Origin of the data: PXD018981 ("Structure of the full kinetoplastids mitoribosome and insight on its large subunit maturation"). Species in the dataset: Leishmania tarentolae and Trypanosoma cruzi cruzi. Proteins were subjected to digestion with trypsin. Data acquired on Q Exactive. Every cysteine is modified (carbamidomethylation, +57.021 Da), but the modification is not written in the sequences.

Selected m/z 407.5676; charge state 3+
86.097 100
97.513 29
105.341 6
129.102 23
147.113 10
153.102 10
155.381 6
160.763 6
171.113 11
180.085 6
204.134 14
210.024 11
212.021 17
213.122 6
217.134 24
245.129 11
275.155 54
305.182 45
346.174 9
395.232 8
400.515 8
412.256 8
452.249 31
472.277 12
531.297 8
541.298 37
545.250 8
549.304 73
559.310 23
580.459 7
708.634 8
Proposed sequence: KTLESLPFTGK (confidence 99%)
PTMs: none; Calculated monoisotopic mass: 1219.6812 Da; Error: -0.2 ppm; Explained intensity: 76%; Bonds covered: 7 of 10; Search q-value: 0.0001; Measured neutral mass: 1219.681 Da; Order not fixed by the main ion series: K1-E4
Fragment annotation: 147.11 [y1 +K], 204.13 [y2 +G], 305.18 [y3 +T], 452.25 [y4 +F], 549.30 [y5 +P], 275.16 [y5 2+], 472.28 [b4], 559.31 [b5 +S], 129.10 [y1-H2O], 531.30 [y5-H2O], 213.12 [b2-NH3], 541.30 [b5-H2O], 217.13 [int. PF-CO], 245.13 [int. PF], 346.17 [int. PFT], 86.10 [Imm-L/I]